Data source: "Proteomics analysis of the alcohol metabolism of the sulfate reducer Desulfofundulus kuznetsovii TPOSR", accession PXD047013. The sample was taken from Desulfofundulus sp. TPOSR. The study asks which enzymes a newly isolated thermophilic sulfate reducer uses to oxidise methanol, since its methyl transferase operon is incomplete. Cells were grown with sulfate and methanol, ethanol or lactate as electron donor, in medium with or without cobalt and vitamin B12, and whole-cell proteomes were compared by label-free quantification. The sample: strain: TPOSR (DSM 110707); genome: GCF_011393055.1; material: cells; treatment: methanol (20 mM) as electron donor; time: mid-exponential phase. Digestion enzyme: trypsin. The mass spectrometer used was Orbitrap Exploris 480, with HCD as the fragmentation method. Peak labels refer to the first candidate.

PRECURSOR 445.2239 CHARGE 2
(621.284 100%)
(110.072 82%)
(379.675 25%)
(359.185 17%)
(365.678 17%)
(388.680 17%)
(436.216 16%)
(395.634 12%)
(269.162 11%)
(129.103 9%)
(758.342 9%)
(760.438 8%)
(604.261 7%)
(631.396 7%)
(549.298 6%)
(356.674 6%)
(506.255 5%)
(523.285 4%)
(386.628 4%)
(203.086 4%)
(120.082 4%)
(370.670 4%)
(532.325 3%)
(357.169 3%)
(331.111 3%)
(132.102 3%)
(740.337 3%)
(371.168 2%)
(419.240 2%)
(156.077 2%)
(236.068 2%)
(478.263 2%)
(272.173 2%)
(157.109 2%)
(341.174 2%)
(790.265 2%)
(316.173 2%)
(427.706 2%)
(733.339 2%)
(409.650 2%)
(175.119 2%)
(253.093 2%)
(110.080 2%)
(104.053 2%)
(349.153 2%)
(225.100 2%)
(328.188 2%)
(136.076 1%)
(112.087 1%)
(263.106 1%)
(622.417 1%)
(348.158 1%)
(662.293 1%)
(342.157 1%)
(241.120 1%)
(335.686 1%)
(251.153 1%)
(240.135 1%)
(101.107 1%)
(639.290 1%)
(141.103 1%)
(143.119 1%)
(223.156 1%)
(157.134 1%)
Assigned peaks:
621.284,b5
110.072,imm H
379.675,b6^2+
359.185,b3
436.216,parent-H2O^2+
269.162,y2
758.342,b6
604.261,b5-NH3
506.255,b4
203.086,int. AM
120.082,imm F
370.670,b6-H2O^2+
132.102,y1
740.337,b6-H2O
478.263,a4
341.174,b3-H2O
733.339,y6
253.093,int. DH
104.053,imm M
225.100,int. DH-CO
112.087,imm R-NH3
263.106,int. FD
662.293,y5
342.157,b3-NH3
251.153,y2-H2O
Plausible peptides:
  RAMFDHL: high, 98%
Mods: none | Elemental formula: C39H60N12O10S | Matched intensity: 68% | Bond coverage: 6 of 6 | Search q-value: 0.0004 | Precursor neutral mass: 888.433 Da | Residues the ladder does not order: none